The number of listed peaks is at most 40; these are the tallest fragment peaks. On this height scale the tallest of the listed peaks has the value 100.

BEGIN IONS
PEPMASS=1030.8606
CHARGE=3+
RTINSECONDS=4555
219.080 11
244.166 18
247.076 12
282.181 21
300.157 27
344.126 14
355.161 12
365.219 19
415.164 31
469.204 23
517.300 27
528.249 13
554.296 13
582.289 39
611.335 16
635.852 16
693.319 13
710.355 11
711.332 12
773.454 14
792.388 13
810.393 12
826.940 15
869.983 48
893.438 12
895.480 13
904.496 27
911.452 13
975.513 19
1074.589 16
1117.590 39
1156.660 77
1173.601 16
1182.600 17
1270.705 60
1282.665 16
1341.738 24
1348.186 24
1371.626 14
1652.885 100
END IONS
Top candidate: DMPAITVEPEQNIPDVAPVVSDQKPSVSK (90%)
Mods: none
Chemical formula: C134H220N34O47S
Precursor mass error: +0.3 ppm
Matched intensity: 57%
From protein: NK-tumor recognition protein (Nktr, P30415)
Location: 300-328
Organism: Mus musculus
Order not fixed by the main ion series: D1-M2, T6-E8, P9-I13, P14-V16, P18-V19, S21-D22, Q23-K24, P25-K29
Matched peaks:
- y_16, 1652.89
- y_12, 1270.71
- y_21^2, 1117.59
- internal PEQNI, 582.29
- b_4, 415.16
- y_5, 517.30
- y_13, 1341.74
- internal PEQN, 469.20
- internal PAI, 282.18
- y_9, 975.51
- y_12^2, 635.85
- y_22-17^2, 1173.60
- y_10, 1074.59
- y_16^2, 826.94
- y_7, 773.45
- b_3, 344.13
- b_5, 528.25
- internal PEQ, 355.16
- b_2, 247.08
- a_2, 219.08
- b_7-18, 710.36

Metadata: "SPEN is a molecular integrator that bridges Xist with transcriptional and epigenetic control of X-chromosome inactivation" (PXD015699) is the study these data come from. Material from Mus musculus was analysed. Experimental condition: material: nuclear extract; extract: GFP-trap immunoprecipitate. Peptides were produced with trypsin as the protease. MS2 spectra: HCD, acquired on Q Exactive HF-X.